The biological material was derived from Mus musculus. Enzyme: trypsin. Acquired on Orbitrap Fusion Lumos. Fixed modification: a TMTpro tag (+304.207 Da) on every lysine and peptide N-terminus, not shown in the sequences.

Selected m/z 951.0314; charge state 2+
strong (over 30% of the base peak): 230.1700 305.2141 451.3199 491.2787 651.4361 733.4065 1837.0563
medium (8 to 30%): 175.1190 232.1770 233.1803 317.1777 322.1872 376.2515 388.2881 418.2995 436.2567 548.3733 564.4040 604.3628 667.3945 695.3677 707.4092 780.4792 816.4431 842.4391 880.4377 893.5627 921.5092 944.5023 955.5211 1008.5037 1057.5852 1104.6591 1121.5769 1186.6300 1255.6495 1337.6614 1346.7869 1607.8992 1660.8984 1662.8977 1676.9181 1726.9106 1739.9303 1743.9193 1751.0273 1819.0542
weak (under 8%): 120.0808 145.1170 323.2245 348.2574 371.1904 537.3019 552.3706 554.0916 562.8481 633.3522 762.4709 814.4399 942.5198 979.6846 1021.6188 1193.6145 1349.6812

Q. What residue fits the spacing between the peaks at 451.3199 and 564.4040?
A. The separation is 113.0841, consistent with leucine or isoleucine (L/I) at residue mass 113.0841.

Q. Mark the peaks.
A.
* 451.3199 = y1 +K
* 564.4040 = y2 +L
* 651.4361 = y3 +S
* 780.4792 = y4 +E
* 893.5627 = y5 +I
* 1021.6188 = y6 +Q
* 376.2515 = b1 +A
* 491.2787 = b2 +D
* 604.3628 = b3 +L
* 733.4065 = b4 +E
* 880.4377 = b5 +M[Oxidation]
* 1008.5037 = b6 +Q
* 1121.5769 = b7 +I
* 1337.6614 = b9 +ES
* 762.4709 = y4-H2O
* 1104.6591 = y7-CH4SO
* 1346.7869 = y9-CH4SO
* 816.4431 = b5-CH4SO
* 944.5023 = b6-CH4SO
* 1057.5852 = b7-CH4SO
* 1186.6300 = b8-CH4SO
* 348.2574 = a1
* 942.5198 = prec-NH3++
* 371.1904 = QIE internal
* 305.2141 = cleaved tag

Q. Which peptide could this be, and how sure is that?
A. ADLEM[Oxidation]QIESLK (0.99)

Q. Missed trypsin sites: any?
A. There are none.

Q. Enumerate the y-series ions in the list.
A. y1, y2, y3, y4, y5 and y6.

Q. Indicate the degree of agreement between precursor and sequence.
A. theoretical_mz=951.0309; error=+0.5 ppm.